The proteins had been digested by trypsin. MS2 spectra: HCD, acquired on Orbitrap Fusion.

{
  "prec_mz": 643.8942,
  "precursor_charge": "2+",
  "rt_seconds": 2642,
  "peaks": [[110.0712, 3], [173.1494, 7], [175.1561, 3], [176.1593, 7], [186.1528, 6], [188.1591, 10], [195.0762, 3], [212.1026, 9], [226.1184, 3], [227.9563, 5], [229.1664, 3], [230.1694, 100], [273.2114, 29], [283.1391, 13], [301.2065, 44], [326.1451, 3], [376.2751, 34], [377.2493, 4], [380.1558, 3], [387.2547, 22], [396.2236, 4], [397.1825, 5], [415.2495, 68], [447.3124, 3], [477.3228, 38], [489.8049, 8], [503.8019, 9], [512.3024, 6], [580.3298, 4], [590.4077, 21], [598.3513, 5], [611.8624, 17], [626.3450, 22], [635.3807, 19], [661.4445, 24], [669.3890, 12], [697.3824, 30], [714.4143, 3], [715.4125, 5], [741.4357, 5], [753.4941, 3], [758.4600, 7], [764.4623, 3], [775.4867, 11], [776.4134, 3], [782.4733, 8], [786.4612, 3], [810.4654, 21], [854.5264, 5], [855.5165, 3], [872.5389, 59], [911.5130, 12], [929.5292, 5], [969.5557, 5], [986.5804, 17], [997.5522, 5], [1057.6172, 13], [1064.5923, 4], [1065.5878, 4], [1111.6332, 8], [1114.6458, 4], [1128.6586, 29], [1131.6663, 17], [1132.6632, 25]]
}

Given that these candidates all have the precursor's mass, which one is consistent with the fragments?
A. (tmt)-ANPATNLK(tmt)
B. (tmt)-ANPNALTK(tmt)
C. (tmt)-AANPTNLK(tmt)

B
Totals of matched b and y ions: 8 for A, 14 for B and 4 for C.

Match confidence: very high
Fragment assignments: 212.10 is int. NP | 230.17 is cleaved tag | 273.21 is a1 | 283.14 is int. PNA | 301.21 is b1 | 326.15 is int. NPN | 376.28 is y1 | 387.25 is a2 | 396.22 is int. PNAL | 397.18 is int. NPNA | 415.25 is b2 | 477.32 is y2 | 512.30 is b3 | 590.41 is y3 | 598.35 is a4 | 626.35 is b4 | 635.38 is precursor-NH3²⁺ | 661.44 is y4 | 669.39 is a5 | 697.38 is b5 | 758.46 is y5-NH3 | 775.49 is y5 | 782.47 is a6 | 810.47 is b6 | 854.53 is y6-H2O | 855.52 is y6-NH3 | 872.54 is y6 | 911.51 is b7 | 969.56 is y7-NH3 | 986.58 is y7